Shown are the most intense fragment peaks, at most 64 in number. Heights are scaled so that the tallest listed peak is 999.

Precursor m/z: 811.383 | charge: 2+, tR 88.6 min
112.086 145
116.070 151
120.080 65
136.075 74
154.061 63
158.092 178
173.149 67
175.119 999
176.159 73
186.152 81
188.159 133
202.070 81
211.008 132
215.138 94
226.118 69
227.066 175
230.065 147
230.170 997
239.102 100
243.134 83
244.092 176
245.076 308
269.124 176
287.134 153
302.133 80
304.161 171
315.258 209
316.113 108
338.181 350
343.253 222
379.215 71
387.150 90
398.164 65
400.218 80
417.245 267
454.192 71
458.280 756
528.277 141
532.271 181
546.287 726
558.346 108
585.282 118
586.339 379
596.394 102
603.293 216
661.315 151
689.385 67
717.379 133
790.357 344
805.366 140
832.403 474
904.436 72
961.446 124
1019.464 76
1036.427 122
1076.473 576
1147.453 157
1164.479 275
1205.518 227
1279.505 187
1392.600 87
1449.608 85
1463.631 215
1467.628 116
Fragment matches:
175.119 → y1+
304.161 → y2+
417.245 → y3+
546.287 → y4+
661.315 → y5+
790.357 → y6+
1036.427 → y8+
1164.479 → y9+
1279.505 → y10+
343.253 → b1+
458.280 → b2+
586.339 → b3+
717.379 → b4+
832.403 → b5+
961.446 → b6+
1076.473 → b7+
1205.518 → b8+
158.092 → y1-NH3+
287.134 → y2-NH3+
400.218 → y3-NH3+
528.277 → y4-H2O+
1147.453 → y9-NH3+
315.258 → a1+
558.346 → a3+
689.385 → a4+
215.138 → EL-CO internal
227.066 → DE-H2O internal
243.134 → EL internal
244.092 → DQ internal
245.076 → DE internal
112.086 → R-NH3 immonium
230.170 → cleaved tag
Putative peptide: (tmt)-LDQMDEDELER
Posterior probability: 0.99
PTMs: a TMT 6/10/11-plex tag on the N-terminus | Formula: C63[13C]4H109N16[15N]O27S | Calculated monoisotopic mass: 1620.7504 Da | Explained intensity: 72% | Backbone bonds with an ion: 10 of 10 | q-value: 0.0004 | Protein match: Thioredoxin domain-containing protein 9 (TXNDC9, O14530) | Organism: Homo sapiens | Neutral mass: 1620.751 Da

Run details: Organism(s): Homo sapiens. Experimental condition: strain: MIA PaCa-2; material: cells. Protease used: trypsin. MS instrument: Q Exactive.